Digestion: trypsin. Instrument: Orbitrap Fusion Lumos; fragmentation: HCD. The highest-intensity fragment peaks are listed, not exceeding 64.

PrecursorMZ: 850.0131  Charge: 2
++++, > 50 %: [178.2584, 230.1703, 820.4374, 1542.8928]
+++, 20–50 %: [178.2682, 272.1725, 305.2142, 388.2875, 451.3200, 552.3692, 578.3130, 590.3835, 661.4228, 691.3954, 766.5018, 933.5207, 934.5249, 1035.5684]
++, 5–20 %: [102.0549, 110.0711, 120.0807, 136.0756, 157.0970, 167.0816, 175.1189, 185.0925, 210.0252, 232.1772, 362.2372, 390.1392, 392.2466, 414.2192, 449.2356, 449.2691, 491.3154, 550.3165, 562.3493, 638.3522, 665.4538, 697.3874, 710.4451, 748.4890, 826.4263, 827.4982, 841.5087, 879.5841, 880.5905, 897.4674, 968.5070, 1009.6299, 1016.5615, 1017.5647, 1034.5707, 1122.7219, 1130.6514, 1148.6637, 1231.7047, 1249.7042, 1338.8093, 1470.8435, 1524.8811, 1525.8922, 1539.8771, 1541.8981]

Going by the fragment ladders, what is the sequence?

Neutral precursor mass: 1698.012 Da, from m/z 850.0131 at charge 2+.

Start at 19.018 (water plus a proton) and follow the y series from the C-terminus:
y1 451.3200: +432.3022 = K(+304.21)
y2 552.3692: +101.0492 = T
y3 665.4538: +113.0846 = L/I
y4 766.5018: +101.0480 = T
y5 879.5841: +113.0823 = L/I
Whole peptide (MH+) minus the last y ion: 819.43 = an unread stretch

Take a proton (1.007) as the start and read the b series from the N-terminus:
b1 362.2372: +361.2299 = G with the terminal +304.21
b2 449.2691: +87.0319 = S
b3 578.3130: +129.0439 = E
b4 691.3954: +113.0824 = L/I
b5 820.4374: +129.0420 = E
b6 933.5207: +113.0833 = L/I
b7 1034.5707: +101.0500 = T
Whole peptide (MH+, less water) minus the last b ion: 646.44 = an unread stretch

(tmtpro)-GSELEITLTK(tmtpro) matches; calculated mass 1698.006 Da. These steps cannot tell L from I.

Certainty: 0.99
Explained peaks:
mz,ion
451.3200,y1
552.3692,y2
665.4538,y3
766.5018,y4
879.5841,y5
362.2372,b1
449.2691,b2
578.3130,b3
691.3954,b4
820.4374,b5
933.5207,b6
1034.5707,b7
748.4890,y4-H2O
1016.5615,b7-H2O
550.3165,a3
102.0549,imm(E)
305.2142,intact tag